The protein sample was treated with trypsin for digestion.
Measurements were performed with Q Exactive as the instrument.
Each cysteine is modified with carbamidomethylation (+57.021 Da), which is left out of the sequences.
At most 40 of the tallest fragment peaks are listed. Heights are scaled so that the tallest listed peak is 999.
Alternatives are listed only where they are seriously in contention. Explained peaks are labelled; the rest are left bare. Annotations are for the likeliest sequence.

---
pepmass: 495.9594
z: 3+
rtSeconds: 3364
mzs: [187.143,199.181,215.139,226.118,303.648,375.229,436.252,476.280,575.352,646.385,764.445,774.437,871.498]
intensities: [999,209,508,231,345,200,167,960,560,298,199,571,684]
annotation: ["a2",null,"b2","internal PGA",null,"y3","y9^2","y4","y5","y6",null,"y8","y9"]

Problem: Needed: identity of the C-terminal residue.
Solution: Arginine, i.e. R.

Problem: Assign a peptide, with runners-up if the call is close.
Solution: TLLSSIPGAAVTSIR - 99%

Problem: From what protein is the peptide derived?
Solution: DNA-directed RNA polymerase subunit alpha (rpoA, A0A9R0NRB7), residues 41 to 55.

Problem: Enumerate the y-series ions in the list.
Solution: y3, y4, y5, y6, y8 and y9.

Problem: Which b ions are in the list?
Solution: b2.

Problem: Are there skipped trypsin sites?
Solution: No missed cleavages.